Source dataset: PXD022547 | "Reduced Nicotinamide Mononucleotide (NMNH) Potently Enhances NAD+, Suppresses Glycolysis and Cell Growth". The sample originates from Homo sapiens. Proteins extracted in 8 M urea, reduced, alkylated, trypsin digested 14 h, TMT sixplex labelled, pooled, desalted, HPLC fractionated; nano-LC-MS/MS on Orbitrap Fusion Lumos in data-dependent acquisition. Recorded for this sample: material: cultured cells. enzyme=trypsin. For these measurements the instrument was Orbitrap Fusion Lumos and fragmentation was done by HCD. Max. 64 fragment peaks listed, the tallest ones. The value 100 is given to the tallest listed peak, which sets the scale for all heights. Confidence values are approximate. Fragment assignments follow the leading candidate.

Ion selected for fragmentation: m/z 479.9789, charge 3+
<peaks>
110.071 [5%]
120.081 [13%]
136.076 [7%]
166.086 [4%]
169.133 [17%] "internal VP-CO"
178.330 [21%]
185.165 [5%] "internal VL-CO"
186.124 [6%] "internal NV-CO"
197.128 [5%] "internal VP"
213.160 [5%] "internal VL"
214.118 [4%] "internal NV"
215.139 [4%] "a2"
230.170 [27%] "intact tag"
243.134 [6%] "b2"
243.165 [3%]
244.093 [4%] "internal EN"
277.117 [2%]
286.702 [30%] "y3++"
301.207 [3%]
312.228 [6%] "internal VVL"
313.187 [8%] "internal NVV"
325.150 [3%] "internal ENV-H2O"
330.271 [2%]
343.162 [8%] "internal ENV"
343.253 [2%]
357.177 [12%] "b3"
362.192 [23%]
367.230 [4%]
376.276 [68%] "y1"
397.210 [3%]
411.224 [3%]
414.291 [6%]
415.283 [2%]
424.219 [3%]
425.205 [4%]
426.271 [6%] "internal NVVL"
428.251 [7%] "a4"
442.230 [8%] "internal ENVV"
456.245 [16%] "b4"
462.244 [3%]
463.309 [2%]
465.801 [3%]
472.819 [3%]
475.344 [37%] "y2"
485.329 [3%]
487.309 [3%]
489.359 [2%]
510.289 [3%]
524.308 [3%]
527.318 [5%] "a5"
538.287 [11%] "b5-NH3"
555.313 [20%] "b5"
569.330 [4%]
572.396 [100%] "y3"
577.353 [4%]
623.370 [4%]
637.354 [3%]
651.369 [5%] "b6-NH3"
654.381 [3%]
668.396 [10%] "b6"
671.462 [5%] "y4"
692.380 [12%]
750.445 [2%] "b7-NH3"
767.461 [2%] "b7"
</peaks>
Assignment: IENVVLVVPVK[+229.1629]
Est. probability: 99%
Mods: a TMT 6/10/11-plex tag on K11; Precursor error: -1.4 ppm; Matched intensity: 73%; From protein: Xaa-Pro aminopeptidase 1 (XPNPEP1, Q9NQW7); Stretches of unproven order: I1-E2